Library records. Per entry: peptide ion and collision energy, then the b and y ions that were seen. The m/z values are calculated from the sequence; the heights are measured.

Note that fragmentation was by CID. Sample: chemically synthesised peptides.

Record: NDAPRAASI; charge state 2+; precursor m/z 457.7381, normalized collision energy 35
m=132.102;h=1 (y1+)
m=219.134;h=13 (y2+)
m=230.077;h=41 (b2+)
m=259.158;h=1 (y5++)
m=277.638;h=1 (b5++)
m=290.171;h=1 (y3+)
m=301.114;h=48 (b3+)
m=307.685;h=2 (y6++)
m=313.156;h=1 (b6++)
m=343.203;h=4 (y7++)
m=348.675;h=1 (b7++)
m=361.208;h=1 (y4+)
m=392.191;h=10 (b8++)
m=398.167;h=1 (b4+)
m=400.717;h=6 (y8++)
m=517.309;h=2 (y5+)
m=554.268;h=3 (b5+)
m=614.362;h=100 (y6+)
m=625.305;h=2 (b6+)
m=685.399;h=40 (y7+)
m=696.342;h=18 (b7+)
m=783.374;h=10 (b8+)
m=800.426;h=2 (y8+)

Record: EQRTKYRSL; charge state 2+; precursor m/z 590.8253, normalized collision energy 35
m=219.134;h=1 (y2+)
m=258.108;h=1 (b2+)
m=258.132;h=1 (b4++)
m=375.235;h=1 (y3+)
m=403.711;h=1 (b6++)
m=414.210;h=2 (b3+)
m=462.275;h=2 (y7++)
m=481.762;h=12 (b7++)
m=515.257;h=1 (b4+)
m=525.278;h=16 (b8++)
m=526.304;h=100 (y8++)
m=538.298;h=5 (y4+)
m=643.352;h=1 (b5+)
m=666.393;h=2 (y5+)
m=767.441;h=5 (y6+)
m=806.416;h=1 (b6+)

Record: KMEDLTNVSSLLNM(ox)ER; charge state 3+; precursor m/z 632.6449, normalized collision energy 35
m=226.102;h=1 (y3++)
m=260.143;h=1 (b2+)
m=283.124;h=1 (y4++)
m=304.162;h=17 (y2+)
m=339.666;h=7 (y5++)
m=389.185;h=2 (b3+)
m=396.208;h=6 (y6++)
m=416.697;h=6 (b7++)
m=451.197;h=14 (y3+)
m=466.231;h=28 (b8++)
m=483.240;h=12 (y8++)
m=504.212;h=4 (b4+)
m=509.747;h=22 (b9++)
m=553.263;h=10 (b10++)
m=565.240;h=100 (y4+)
m=609.805;h=48 (b11++)
m=617.296;h=16 (b5+)
m=666.347;h=78 (b12++)
m=678.324;h=92 (y5+)
m=718.344;h=4 (b6+)
m=723.369;h=17 (b13++)
m=791.408;h=12 (y6+)
m=796.887;h=21 (b14++)
m=832.387;h=14 (b7+)
m=861.408;h=25 (b15++)
m=878.440;h=22 (y7+)
m=884.416;h=5 (y15++)
m=931.455;h=19 (b8+)
m=965.472;h=21 (y8+)
m=1018.487;h=7 (b9+)
m=1064.541;h=1 (y9+)
m=1105.519;h=7 (b10+)
m=1178.583;h=1 (y10+)
m=1218.604;h=7 (b11+)
m=1331.688;h=1 (b12+)

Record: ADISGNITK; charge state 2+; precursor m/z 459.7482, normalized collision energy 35
m=147.113;h=2 (y1+)
m=187.071;h=13 (b2+)
m=238.147;h=1 (y4++)
m=248.160;h=7 (y2+)
m=300.155;h=17 (b3+)
m=310.174;h=1 (y6++)
m=361.245;h=2 (y3+)
m=366.716;h=49 (y7++)
m=387.187;h=19 (b4+)
m=424.230;h=4 (y8++)
m=444.209;h=2 (b5+)
m=475.287;h=2 (y4+)
m=532.309;h=48 (y5+)
m=558.252;h=1 (b6+)
m=619.341;h=100 (y6+)
m=671.336;h=5 (b7+)
m=732.425;h=48 (y7+)
m=772.384;h=5 (b8+)
m=847.452;h=2 (y8+)

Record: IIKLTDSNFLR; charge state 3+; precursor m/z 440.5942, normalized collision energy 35
m=175.119;h=4 (y1+)
m=218.139;h=2 (y3++)
m=227.175;h=19 (b2+)
m=275.161;h=2 (y4++)
m=285.205;h=2 (b5++)
m=288.203;h=16 (y2+)
m=318.677;h=5 (y5++)
m=342.718;h=7 (b6++)
m=355.270;h=1 (b3+)
m=376.190;h=3 (y6++)
m=386.234;h=5 (b7++)
m=426.714;h=2 (y7++)
m=435.271;h=29 (y3+)
m=468.354;h=1 (b4+)
m=483.256;h=2 (y8++)
m=516.790;h=3 (b9++)
m=547.304;h=100 (y9++)
m=549.314;h=11 (y4+)
m=569.402;h=3 (b5+)
m=573.332;h=1 (b10++)
m=603.846;h=53 (y10++)
m=636.346;h=5 (y5+)
m=684.429;h=5 (b6+)
m=751.373;h=1 (y6+)
m=771.461;h=2 (b7+)
m=852.421;h=1 (y7+)
m=885.504;h=2 (b8+)
m=965.505;h=1 (y8+)
m=1032.572;h=1 (b9+)

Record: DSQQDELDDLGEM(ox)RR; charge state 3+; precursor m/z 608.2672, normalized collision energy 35
m=175.119;h=1 (y1+)
m=203.066;h=3 (b2+)
m=239.631;h=1 (y3++)
m=304.153;h=1 (y4++)
m=331.125;h=3 (b3+)
m=331.220;h=3 (y2+)
m=332.663;h=2 (y5++)
m=389.205;h=5 (y6++)
m=446.719;h=4 (y7++)
m=459.183;h=5 (b4+)
m=478.255;h=1 (y3+)
m=504.232;h=9 (y8++)
m=560.774;h=20 (y9++)
m=574.210;h=5 (b5+)
m=625.296;h=22 (y10++)
m=682.809;h=84 (y11++)
m=703.253;h=3 (b6+)
m=746.838;h=100 (y12++)
m=777.404;h=2 (y6+)
m=810.868;h=29 (y13++)
m=816.337;h=2 (b7+)
m=892.431;h=1 (y7+)
m=931.364;h=1 (b8+)
m=1007.457;h=1 (y8+)
m=1046.391;h=1 (b9+)
m=1159.475;h=1 (b10+)
m=1249.584;h=1 (y10+)